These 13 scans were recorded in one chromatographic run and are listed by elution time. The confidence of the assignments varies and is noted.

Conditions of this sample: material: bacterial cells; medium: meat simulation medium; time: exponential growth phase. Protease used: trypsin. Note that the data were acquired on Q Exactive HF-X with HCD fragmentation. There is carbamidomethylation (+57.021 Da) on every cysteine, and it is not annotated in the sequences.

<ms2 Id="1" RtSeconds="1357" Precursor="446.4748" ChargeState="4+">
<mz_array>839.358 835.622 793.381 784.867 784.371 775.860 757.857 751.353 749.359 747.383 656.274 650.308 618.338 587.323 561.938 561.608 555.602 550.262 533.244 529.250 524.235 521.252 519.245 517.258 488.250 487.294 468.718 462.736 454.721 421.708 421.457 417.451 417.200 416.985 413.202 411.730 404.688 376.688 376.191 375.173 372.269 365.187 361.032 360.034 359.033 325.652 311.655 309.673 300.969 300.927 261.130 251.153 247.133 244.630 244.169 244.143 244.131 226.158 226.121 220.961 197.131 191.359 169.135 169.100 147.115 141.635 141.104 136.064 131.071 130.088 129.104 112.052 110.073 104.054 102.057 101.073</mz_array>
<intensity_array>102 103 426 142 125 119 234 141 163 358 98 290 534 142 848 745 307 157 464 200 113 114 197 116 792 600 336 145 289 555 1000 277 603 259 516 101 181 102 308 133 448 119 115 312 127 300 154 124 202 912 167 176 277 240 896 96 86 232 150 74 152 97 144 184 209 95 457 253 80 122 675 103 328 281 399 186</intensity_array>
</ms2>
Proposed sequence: VPANTHETGQEMDKPK via the M+1 peak (near certain, 99%)
Elemental formula: C74H120N22O27S
Explained intensity: 54%
Protein: CAP-associated domain-containing protein (RAK27_16810, A0AAW9K3F6)
Protein's organism: Carnobacterium maltaromaticum
Measured neutral mass: 1781.870 Da (M+1 peak)
Fragment ions:
101.073	imm. Q
102.057	imm. E
104.054	imm. M
110.073	imm. H
129.104	y1-H2O
130.088	y1-NH3
147.115	y1
169.135	a2
197.131	b2
226.158	y2-H2O
244.169	y2
309.673	y5²⁺
365.187	b4-NH3
372.269	y3
375.173	int. MDK
417.200	b8-NH3²⁺
421.457	y15⁴⁺
421.708	y15⁴⁺ M+1
487.294	y4
517.258	y9²⁺
521.252	int. PANTH
529.250	y14³⁺
561.608	y15³⁺
561.938	y15³⁺ M+1
618.338	y5
650.308	y11²⁺
747.383	y6
749.359	b7
757.857	y13²⁺
784.371	y14-H2O²⁺
784.867	y14-NH3²⁺
793.381	y14²⁺

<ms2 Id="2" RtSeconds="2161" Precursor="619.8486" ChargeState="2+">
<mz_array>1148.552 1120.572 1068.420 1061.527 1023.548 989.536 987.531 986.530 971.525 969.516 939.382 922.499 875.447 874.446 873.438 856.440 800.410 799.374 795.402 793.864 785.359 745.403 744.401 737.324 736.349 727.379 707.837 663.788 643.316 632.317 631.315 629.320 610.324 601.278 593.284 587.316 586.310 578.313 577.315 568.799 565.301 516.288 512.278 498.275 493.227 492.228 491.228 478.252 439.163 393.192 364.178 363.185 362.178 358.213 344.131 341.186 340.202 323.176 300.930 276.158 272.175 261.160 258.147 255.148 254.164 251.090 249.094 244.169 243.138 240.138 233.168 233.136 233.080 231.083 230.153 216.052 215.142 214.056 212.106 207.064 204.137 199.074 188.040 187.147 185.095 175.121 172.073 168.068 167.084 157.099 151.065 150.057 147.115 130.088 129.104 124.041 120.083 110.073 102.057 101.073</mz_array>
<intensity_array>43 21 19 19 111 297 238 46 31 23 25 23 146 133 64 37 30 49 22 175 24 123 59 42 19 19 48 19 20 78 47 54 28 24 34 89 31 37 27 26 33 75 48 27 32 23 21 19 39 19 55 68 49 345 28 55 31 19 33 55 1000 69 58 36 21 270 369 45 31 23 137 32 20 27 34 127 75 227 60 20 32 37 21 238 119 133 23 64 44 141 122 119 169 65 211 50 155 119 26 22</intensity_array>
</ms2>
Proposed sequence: TITKEEFLEK via the M+1 peak (toss-up, 50%)
Measured neutral mass: 1237.683 Da (M+1 peak)
Fragment ions:
102.057	imm. E
120.083	imm. F
129.104	y1-H2O
130.088	y1-NH3
147.115	y1
187.147	a2
215.142	b2
258.147	y2-H2O
276.158	y2
512.278	y8²⁺
922.499	y7
1023.548	y8

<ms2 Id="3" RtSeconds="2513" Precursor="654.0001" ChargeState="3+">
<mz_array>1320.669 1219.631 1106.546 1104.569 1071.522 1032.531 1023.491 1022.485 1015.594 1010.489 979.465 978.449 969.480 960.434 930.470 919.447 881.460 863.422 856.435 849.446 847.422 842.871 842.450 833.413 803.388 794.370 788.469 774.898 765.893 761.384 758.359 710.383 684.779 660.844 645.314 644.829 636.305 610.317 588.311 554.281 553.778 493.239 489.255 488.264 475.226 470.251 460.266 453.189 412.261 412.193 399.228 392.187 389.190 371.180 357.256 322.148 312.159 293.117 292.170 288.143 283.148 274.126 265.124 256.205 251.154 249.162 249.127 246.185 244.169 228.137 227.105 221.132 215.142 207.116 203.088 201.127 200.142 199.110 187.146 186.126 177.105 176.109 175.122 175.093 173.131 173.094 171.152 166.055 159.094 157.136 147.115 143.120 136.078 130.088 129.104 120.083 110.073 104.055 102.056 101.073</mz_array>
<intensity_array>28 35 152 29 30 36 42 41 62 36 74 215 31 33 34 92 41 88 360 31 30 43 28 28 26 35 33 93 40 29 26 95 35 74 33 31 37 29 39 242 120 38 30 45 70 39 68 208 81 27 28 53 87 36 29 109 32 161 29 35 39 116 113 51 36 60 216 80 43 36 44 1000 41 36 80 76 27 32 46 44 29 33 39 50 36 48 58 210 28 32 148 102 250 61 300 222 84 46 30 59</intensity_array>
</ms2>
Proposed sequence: TFYEVTIKN(deam)GSNETEVK (near certain, 99%)
Elemental formula: C86H134N20O32
Explained intensity: 54%
Protein: PepSY domain-containing protein (RAK27_13090, A0AAW9JVG5)
Protein's organism: Carnobacterium maltaromaticum
Measured neutral mass: 1958.978 Da
Fragment ions:
102.056	imm. E
120.083	imm. F
129.104	y1-H2O
130.088	y1-NH3
136.078	imm. Y
147.115	y1
173.131	int. VT-CO
187.146	int. TI-CO
201.127	int. VT
215.142	int. TI
221.132	a2
246.185	y2
249.127	b2
265.124	int. YE-CO
293.117	int. YE
392.187	int. YEV
412.193	b3
493.239	int. YEVT
553.778	y10²⁺
610.317	y11²⁺
660.844	y12²⁺
710.383	y13²⁺
765.893	y14-H2O²⁺
774.898	y14²⁺
847.422	y15-H2O²⁺
856.435	y15²⁺
863.422	y8
960.434	y9-H2O
978.449	y9
1106.546	y10
1219.631	y11
1320.669	y12

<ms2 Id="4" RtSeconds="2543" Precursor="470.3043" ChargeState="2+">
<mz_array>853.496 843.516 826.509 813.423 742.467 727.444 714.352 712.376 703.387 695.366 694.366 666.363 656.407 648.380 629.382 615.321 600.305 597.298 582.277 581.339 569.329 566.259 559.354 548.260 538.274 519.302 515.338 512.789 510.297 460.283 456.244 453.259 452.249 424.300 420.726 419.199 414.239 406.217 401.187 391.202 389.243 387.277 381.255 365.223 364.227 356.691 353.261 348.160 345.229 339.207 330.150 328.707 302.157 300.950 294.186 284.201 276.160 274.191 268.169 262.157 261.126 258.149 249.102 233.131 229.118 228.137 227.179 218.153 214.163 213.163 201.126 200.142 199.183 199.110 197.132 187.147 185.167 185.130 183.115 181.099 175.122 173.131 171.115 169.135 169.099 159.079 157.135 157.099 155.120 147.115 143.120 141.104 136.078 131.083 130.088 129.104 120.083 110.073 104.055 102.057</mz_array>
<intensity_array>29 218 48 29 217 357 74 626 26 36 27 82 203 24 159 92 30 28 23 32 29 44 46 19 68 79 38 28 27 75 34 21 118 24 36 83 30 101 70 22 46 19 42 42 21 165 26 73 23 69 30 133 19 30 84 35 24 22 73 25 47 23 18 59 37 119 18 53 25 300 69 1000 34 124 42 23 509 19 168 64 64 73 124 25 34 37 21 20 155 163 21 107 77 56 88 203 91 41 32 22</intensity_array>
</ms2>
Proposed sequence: LVAPVAIEK (near certain, 99%)
Elemental formula: C44H78N10O12
Explained intensity: 30%
Protein: Bifunctional protein GlmU (glmU, A0AAW9JRB1)
Protein's organism: Carnobacterium maltaromaticum
Measured neutral mass: 938.594 Da
Fragment ions:
102.057	imm. E
129.104	y1-H2O
130.088	y1-NH3
147.115	y1
185.167	a2
213.163	b2
258.149	y2-H2O
268.169	int. VAP
276.160	y2
284.201	b3
328.707	y6²⁺
339.207	int. APVA
353.261	a4
364.227	y7²⁺
381.255	b4
389.243	y3
460.283	y4
510.297	int. PVAIE
559.354	y5
656.407	y6
727.444	y7
826.509	y8

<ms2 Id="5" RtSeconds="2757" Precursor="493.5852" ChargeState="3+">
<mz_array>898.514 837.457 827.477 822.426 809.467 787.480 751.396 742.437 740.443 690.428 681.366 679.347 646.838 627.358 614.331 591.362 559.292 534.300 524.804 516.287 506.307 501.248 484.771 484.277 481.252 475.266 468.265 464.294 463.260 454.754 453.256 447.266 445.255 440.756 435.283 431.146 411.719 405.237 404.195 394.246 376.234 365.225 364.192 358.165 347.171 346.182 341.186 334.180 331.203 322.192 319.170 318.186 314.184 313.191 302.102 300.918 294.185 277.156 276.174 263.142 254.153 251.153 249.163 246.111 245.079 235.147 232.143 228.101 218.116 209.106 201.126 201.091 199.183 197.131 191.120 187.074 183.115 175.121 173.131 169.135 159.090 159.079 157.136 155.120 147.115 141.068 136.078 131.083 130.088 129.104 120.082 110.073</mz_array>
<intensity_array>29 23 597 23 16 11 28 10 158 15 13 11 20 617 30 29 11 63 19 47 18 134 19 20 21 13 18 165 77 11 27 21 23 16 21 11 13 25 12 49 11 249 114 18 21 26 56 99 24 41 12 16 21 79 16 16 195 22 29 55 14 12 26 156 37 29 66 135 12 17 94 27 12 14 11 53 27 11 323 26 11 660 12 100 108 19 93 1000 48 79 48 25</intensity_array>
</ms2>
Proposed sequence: DADEIIAHIPGN(deam)GR (near certain, 98%)
Elemental formula: C62H99N19O23
Explained intensity: 17%
Protein: NAD(P)/FAD-dependent oxidoreductase (RAK27_01100, A0AAW9JRN5)
Protein's organism: Carnobacterium maltaromaticum
Measured neutral mass: 1477.734 Da
Fragment ions:
110.073	imm. H
159.079	a2
175.121	y1
187.074	b2
232.143	y2
302.102	b3
347.171	y3
404.195	y4
411.719	y8²⁺
431.146	b4
468.265	y9²⁺
501.248	y5
516.287	y10-NH3²⁺
524.804	y10²⁺
614.331	y6
646.838	y12²⁺
751.396	y7
822.426	y8

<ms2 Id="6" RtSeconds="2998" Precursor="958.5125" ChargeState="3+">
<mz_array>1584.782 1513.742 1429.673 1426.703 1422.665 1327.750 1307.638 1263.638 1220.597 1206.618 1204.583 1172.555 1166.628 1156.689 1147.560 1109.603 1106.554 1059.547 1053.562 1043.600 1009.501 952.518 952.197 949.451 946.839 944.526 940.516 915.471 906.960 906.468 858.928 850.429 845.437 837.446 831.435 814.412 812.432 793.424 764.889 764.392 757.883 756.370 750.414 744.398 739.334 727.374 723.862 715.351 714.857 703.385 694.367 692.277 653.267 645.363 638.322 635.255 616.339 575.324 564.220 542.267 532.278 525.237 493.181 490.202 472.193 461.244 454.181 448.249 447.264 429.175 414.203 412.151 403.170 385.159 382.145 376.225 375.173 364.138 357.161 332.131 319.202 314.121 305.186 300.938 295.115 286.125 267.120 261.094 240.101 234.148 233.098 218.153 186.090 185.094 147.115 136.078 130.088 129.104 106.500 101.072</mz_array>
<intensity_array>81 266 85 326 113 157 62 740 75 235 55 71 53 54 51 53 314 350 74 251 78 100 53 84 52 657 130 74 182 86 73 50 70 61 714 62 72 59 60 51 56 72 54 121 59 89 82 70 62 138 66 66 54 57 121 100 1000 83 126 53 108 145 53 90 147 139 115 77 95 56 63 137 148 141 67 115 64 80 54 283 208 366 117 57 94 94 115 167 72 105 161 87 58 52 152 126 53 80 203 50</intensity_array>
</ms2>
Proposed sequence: QGNELIISHGN(deam)GPQVGNLVLQQQAAASK via the M+1 peak (very likely, 90%)
Elemental formula: C122H202N38O42
Explained intensity: 36%
Protein: Carbamate kinase (arcC, A0AAW9JQ06)
Protein's organism: Carnobacterium maltaromaticum
Measured neutral mass: 2872.516 Da (M+1 peak)
Fragment ions:
101.072	a1
129.104	y1-H2O
130.088	y1-NH3
147.115	y1
186.090	b2
234.148	y2
305.186	y3
376.225	y4
412.151	b4-NH3
414.203	int. GNEL
429.175	b4
447.264	y5
525.237	b5-NH3
542.267	b5
575.324	y6
638.322	b6-NH3
703.385	y7
714.857	b14-H2O²⁺
715.351	b14-NH3²⁺
723.862	b14²⁺
750.414	b7-H2O
764.392	b15-H2O²⁺
764.889	b15-NH3²⁺
814.412	y8-NH3
831.435	y8
837.446	b8-H2O
850.429	b17-NH3²⁺
858.928	b17²⁺
906.468	b18-H2O²⁺
906.960	b18-NH3²⁺
915.471	b18²⁺
944.526	y9
952.518	parent-NH3³⁺
1043.600	y10
1109.603	y22²⁺
1147.560	b11-NH3
1156.689	y11
1204.583	b12-NH3
1327.750	y13
1429.673	b14-NH3
1584.782	b16-H2O

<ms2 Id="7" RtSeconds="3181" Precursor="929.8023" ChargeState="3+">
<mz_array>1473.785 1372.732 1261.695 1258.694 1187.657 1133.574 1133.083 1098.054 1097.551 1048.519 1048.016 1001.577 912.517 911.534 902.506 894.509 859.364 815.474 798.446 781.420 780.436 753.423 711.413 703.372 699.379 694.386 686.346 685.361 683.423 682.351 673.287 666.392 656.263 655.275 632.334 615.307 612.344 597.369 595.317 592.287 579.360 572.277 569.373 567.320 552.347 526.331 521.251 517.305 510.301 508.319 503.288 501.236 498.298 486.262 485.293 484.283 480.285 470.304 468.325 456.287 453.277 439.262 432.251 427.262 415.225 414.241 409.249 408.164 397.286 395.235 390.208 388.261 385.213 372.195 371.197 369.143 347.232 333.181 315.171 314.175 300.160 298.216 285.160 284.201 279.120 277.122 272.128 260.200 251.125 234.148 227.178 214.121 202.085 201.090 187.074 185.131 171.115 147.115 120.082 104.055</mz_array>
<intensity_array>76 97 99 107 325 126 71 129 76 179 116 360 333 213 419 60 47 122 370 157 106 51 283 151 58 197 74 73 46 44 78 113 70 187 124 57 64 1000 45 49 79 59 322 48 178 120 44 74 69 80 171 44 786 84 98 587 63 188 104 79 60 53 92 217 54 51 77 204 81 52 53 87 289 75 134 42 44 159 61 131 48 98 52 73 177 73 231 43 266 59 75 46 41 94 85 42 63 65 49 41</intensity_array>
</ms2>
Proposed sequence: MFELAVSCINTEEPPKDNTVYLSK via the M+2 peak (very likely, 85%)
Elemental formula: C122H193N29O41S2
Explained intensity: 13%
Protein: Replication protein RepB (BN424_pb0002, A0A1Z5AXF0)
Protein's organism: Carnobacterium maltaromaticum
Measured neutral mass: 2786.385 Da (M+2 peak)
Fragment ions:
104.055	imm. M
120.082	imm. F
147.115	y1
234.148	y2
251.125	a2
279.120	b2
347.232	y3
408.164	b3
510.301	y4
521.251	b4
592.287	b5
1048.016	y18²⁺
1048.519	y18²⁺ M+1
1097.551	y19²⁺
1098.054	y19²⁺ M+1
1261.695	y11
1372.732	y12-H2O

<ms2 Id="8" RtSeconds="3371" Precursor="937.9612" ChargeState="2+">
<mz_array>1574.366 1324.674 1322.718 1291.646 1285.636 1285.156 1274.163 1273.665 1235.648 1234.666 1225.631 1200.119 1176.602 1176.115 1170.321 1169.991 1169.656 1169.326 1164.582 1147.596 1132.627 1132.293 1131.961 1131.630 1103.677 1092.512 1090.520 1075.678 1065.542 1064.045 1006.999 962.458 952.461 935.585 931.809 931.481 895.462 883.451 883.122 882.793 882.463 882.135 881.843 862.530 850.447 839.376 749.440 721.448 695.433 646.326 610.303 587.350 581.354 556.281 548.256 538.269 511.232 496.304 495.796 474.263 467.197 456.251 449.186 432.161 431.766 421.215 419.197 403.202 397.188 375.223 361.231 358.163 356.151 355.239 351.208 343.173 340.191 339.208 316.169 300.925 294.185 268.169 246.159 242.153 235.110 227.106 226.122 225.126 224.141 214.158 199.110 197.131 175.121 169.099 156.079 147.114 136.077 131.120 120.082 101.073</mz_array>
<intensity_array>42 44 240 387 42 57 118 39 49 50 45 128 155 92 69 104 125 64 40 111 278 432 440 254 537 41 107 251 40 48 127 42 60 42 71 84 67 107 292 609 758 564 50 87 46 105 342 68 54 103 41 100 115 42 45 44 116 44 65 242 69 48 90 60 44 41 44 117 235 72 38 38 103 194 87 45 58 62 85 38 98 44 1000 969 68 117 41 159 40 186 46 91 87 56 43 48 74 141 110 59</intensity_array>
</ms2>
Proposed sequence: FSVSYPELINDVNPGSH (very likely, 90%)
Elemental formula: C84H123N21O28
Explained intensity: 12%
Protein: Pyruvate kinase (pyk, A0AAW9JYQ7)
Protein's organism: Carnobacterium maltaromaticum
Measured neutral mass: 1873.908 Da
Fragment ions:
120.082	imm. F
136.077	imm. Y
156.079	y1
235.110	b2
316.169	b3-H2O
397.188	y4
403.202	b4-H2O
421.215	b4
511.232	y5
610.303	y6
646.326	y12²⁺
839.376	y8
952.461	y9
1065.542	y10
1291.646	y12

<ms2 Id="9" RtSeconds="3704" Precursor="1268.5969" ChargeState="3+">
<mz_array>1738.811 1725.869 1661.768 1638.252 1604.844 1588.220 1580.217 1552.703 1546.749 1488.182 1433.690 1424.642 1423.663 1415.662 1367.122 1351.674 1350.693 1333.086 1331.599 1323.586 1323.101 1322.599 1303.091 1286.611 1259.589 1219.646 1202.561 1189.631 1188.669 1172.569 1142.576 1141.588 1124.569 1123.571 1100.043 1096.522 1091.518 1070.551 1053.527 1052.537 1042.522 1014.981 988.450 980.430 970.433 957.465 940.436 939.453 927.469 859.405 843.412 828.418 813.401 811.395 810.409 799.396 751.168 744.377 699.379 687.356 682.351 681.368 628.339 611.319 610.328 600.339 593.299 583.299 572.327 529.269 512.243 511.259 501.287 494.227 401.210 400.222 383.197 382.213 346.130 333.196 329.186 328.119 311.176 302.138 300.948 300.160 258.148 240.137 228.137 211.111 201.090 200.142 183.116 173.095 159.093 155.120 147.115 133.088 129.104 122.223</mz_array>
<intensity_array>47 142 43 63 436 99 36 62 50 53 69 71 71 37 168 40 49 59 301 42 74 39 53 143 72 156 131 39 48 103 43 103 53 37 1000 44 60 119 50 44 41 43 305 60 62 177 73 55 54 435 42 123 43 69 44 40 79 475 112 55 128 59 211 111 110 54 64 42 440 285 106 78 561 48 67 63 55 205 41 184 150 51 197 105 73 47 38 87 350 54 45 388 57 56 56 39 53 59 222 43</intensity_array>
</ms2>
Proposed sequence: NLTAEVAEELAGSNPDYHTEDLFNAIEN(deam)GDAPAWK via the M+1 peak (very likely, 90%)
Elemental formula: C166H244N42O61
Explained intensity: 73%
Protein: Catalase (RAK27_11075, A0AAW9JRT4)
Protein's organism: Carnobacterium maltaromaticum
Measured neutral mass: 3802.769 Da (M+1 peak)
Fragment ions:
129.104	y1-H2O
147.115	y1
159.093	imm. W
173.095	int. TA
200.142	a2
201.090	int. AE
211.111	b2-NH3
228.137	b2
240.137	int. APA
300.160	int. AEV
302.138	int. TAE
311.176	b3-H2O
328.119	int. TED-H2O
329.186	b3
333.196	y2
346.130	int. TED
382.213	b4-H2O
383.197	b4-NH3
400.222	b4
401.210	int. TAEV
501.287	y4
511.259	b5-H2O
512.243	b5-NH3
529.269	b5
572.327	y5
600.339	a6
610.328	b6-H2O
611.319	b6-NH3
628.339	b6
681.368	b7-H2O
682.351	b7-NH3
687.356	y6
699.379	b7
744.377	y7
810.409	b8-H2O
811.395	b8-NH3
828.418	b8
859.405	y8
939.453	b9-H2O
940.436	b9-NH3
957.465	b9
970.433	y9-H2O
988.450	y9
1014.981	y18²⁺
1052.537	b10-H2O
1053.527	b10-NH3
1070.551	b10
1096.522	y19²⁺
1123.571	b11-H2O
1124.569	b11-NH3
1141.588	b11
1172.569	y11
1202.561	y21²⁺
1259.589	y22²⁺
1286.611	y12
1303.091	y23²⁺
1322.599	y24-H2O²⁺
1323.101	y24-NH3²⁺
1331.599	y24²⁺
1367.122	y25²⁺
1415.662	y13-H2O
1423.663	y26²⁺
1433.690	y13
1488.182	y27²⁺
1552.703	y28²⁺
1588.220	y29²⁺

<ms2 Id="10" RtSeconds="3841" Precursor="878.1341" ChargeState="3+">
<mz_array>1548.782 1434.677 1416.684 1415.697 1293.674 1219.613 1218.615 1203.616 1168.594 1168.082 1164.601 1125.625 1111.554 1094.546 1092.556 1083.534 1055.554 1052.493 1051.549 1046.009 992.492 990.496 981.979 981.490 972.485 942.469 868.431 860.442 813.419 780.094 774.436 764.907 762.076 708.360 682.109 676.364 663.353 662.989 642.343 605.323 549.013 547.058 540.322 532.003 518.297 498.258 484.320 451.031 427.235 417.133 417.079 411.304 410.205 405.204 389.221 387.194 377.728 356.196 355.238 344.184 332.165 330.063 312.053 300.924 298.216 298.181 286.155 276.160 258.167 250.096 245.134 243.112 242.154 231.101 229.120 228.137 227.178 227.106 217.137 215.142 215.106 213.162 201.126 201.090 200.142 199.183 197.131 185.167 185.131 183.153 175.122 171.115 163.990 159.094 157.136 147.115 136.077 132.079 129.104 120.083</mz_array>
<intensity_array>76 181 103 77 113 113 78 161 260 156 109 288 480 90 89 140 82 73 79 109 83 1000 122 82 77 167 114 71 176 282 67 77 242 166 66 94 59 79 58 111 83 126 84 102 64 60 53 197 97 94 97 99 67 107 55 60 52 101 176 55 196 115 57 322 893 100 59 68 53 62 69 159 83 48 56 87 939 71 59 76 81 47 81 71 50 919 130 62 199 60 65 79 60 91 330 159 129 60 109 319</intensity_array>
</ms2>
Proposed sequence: LIAIGGQPFSTLSEYLEHASIEEK (near certain, 99%)
Elemental formula: C119H186N28O39
Explained intensity: 61%
Protein: Dps family protein (RAK27_03000, A0AAW9K5L5)
Protein's organism: Carnobacterium maltaromaticum
Measured neutral mass: 2631.380 Da
Fragment ions:
120.083	imm. F
129.104	y1-H2O
136.077	imm. Y
147.115	y1
157.136	int. IA-CO
171.115	int. IG
185.131	int. IA
197.131	int. TL-H2O
199.183	a2
201.126	int. LS
215.142	int. TL
227.178	b2
228.137	int. IGG
242.154	int. AIG
243.112	int. GGQ
276.160	y2
298.216	b3
332.165	int. PFS
355.238	int. IAIG
356.196	int. IGGQ
387.194	y3-H2O
405.204	y3
411.304	b4
518.297	y4
605.323	y5
676.364	y6
813.419	y7
868.431	y15²⁺
942.469	y8
981.490	y17-H2O²⁺
981.979	y17-NH3²⁺
990.496	y17²⁺
1046.009	y18-NH3²⁺
1055.554	y9
1111.554	y20²⁺
1168.082	y21²⁺
1203.616	y22²⁺
1218.615	y10
1219.613	y10 M+1
1416.684	y12-H2O
1434.677	y12

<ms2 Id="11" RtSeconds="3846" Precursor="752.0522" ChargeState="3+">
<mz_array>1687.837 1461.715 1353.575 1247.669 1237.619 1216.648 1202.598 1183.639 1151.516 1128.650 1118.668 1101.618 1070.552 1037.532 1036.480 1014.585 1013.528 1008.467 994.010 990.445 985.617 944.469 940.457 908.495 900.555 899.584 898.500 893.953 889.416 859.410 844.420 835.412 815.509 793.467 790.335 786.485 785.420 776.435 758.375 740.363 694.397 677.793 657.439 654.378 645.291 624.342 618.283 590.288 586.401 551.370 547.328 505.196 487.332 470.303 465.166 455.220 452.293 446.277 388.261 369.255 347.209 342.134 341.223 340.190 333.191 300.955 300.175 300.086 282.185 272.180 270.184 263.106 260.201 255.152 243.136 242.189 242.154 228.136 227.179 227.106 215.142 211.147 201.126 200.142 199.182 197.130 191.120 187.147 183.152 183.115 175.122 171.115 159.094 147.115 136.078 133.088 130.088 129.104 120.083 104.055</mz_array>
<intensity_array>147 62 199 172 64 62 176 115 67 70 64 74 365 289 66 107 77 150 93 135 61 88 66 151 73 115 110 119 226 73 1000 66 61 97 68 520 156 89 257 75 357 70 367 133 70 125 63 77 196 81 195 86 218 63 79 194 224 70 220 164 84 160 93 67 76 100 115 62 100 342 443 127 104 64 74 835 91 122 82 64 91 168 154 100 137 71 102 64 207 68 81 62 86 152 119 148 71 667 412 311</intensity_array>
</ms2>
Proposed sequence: MFAHGTIMFDSDIEAVVGALK via the M+2 peak (near certain, 99%)
Elemental formula: C101H158N24O30S2
Explained intensity: 40%
Measured neutral mass: 2253.135 Da (M+2 peak)
Fragment ions:
104.055	imm. M
120.083	imm. F
129.104	y1-H2O
130.088	y1-NH3
147.115	y1
228.136	int. VGA
242.154	int. GAL
242.189	y2-H2O
260.201	y2
270.184	int. AVV
341.223	int. VGAL
388.261	y4
465.166	int. FDSD
470.303	y5-NH3
487.332	y5
586.401	y6
645.291	b6
657.439	y7
740.363	b7-H2O
758.375	b7
786.485	y8
889.416	b8
1014.585	y10
1036.480	b9
1101.618	y11
1151.516	b10
1216.648	y12
1353.575	b12

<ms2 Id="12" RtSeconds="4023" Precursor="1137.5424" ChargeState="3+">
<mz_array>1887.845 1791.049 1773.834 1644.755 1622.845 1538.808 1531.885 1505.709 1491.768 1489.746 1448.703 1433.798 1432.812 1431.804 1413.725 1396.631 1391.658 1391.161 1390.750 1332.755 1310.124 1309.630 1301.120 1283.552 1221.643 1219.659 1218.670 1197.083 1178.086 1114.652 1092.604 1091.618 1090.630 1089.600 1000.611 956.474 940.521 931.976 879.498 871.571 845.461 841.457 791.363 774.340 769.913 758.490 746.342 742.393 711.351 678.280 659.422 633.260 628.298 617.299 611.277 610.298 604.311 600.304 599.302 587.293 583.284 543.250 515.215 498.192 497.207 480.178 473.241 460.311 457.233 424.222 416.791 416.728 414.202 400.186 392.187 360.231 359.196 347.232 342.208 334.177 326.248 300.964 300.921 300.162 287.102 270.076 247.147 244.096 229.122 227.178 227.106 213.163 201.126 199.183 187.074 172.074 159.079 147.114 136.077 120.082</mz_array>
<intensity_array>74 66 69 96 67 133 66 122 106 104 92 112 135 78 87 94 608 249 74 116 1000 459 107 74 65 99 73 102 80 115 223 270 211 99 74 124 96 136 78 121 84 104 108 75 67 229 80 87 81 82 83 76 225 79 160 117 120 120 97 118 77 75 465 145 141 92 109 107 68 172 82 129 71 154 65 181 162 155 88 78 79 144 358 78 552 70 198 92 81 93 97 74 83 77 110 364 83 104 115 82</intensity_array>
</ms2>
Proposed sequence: NGDIDIYPEFTGTVLETFLEENAETHNPDK via the M+2 peak (likely, 80%) / NGDIDIYPEFTGTVLETFLEEN(deam)AETHNPDK via the M+1 peak (long shot, 5%)
Protein: ABC transporter permease/substrate-binding protein (RAK27_00120, A0AAW9JP06)
Protein's organism: Carnobacterium maltaromaticum
Measured neutral mass: 3409.605 Da (M+2 peak)
Fragment ions (top candidate):
120.082	imm. F
136.077	imm. Y
147.114	y1
172.074	b2
270.076	b3-NH3
287.102	b3
342.208	int. IDI
359.196	y3
392.187	int. DIY
400.186	b4
457.233	int. DIDI
473.241	y4
497.207	b5-H2O
498.192	b5-NH3
515.215	b5
600.304	a6
610.298	y5
611.277	b6-NH3
628.298	b6
711.351	y6
774.340	b7-NH3
791.363	b7
1283.552	y11
1301.120	y23-NH3²⁺
1309.630	y23²⁺
1310.124	y23²⁺ M+1
1391.161	y24²⁺
1391.658	y24²⁺ M+1
1505.709	b14-NH3
1644.755	y14

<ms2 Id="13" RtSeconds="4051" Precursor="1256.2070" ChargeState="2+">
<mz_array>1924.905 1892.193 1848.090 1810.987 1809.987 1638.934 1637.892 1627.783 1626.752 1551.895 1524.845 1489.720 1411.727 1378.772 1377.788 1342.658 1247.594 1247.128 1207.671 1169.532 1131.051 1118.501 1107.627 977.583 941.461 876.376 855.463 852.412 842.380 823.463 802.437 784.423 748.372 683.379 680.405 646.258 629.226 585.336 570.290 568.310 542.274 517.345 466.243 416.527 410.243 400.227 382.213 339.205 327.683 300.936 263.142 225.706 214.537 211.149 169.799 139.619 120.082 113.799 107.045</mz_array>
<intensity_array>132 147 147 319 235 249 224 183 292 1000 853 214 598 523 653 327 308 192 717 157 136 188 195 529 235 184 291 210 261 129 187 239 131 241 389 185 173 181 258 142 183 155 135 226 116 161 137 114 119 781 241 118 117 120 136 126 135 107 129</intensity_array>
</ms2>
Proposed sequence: ALAGSSTITALFGITEPTVYGVTLK via the M+1 peak (very likely, 90%)
Elemental formula: C115H188N26O36
Explained intensity: 37%
Protein: PTS system sucrose-specific EIIBCA component (RAK27_10080, A0AAW9JWL4)
Protein's organism: Carnobacterium maltaromaticum
Measured neutral mass: 2510.399 Da (M+1 peak)
Fragment ions:
120.082	imm. F
382.213	b5-H2O
400.227	b5
517.345	y5
570.290	b7-H2O
680.405	y6
683.379	b8-H2O
784.423	b9-H2O
802.437	b9
855.463	b10-H2O
977.583	y9
1207.671	y11
1377.788	y13
1524.845	y14
1637.892	y15
1809.987	y17
1810.987	y17 M+1